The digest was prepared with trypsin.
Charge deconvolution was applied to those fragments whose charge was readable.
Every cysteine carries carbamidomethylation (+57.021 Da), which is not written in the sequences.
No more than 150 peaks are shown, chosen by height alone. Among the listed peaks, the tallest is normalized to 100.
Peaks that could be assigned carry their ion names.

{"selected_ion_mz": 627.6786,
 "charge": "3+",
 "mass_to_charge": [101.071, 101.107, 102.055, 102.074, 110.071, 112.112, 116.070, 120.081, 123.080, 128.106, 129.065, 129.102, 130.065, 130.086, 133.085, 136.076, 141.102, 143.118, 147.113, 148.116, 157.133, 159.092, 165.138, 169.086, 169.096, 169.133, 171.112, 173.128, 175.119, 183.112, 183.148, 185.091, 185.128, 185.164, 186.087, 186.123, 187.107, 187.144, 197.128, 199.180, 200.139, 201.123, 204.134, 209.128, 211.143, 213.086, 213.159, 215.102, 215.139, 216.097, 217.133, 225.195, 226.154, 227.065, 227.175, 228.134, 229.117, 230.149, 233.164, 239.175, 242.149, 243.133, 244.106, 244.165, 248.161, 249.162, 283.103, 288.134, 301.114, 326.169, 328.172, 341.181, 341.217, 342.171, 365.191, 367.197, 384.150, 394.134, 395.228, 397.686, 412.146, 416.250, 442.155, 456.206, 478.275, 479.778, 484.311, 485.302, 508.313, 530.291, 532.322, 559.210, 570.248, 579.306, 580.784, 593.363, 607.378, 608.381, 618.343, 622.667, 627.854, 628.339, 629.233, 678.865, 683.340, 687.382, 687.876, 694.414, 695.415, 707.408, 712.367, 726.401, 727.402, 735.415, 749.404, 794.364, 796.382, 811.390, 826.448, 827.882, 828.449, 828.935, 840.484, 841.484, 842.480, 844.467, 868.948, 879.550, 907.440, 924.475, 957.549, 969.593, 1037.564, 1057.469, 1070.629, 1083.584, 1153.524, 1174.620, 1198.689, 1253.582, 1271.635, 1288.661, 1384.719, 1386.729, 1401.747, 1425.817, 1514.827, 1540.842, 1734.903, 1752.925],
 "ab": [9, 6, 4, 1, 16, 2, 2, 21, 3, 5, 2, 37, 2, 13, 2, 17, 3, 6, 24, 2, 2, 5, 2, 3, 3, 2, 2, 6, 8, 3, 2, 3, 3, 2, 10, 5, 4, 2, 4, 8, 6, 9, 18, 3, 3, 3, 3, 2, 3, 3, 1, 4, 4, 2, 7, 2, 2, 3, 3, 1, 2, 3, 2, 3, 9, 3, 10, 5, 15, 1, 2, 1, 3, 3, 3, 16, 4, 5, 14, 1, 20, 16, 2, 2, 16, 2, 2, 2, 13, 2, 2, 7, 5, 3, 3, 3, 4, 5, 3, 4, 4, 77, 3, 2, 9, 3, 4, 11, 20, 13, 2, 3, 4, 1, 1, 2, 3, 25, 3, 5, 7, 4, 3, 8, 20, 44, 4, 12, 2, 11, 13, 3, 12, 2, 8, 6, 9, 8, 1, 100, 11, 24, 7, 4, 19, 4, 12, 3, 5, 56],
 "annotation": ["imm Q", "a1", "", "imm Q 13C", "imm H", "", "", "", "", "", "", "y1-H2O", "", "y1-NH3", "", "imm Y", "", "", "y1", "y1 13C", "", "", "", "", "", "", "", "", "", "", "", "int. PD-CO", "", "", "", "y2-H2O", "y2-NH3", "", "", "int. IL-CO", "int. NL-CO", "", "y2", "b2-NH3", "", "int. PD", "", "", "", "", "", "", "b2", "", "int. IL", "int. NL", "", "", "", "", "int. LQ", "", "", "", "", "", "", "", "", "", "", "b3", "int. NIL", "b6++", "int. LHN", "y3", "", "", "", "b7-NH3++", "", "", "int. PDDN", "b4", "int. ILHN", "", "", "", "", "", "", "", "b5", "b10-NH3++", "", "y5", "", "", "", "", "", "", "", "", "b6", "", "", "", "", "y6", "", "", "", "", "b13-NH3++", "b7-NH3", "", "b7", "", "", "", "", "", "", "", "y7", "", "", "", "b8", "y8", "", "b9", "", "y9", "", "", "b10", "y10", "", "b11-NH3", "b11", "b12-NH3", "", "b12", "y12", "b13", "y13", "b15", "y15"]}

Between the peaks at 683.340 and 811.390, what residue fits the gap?
The gap equals 128.050 and corresponds to glutamine (Q), which has a residue mass of 128.059.

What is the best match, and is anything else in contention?
KPDDNLQILHNILYGK (confidence 0.99)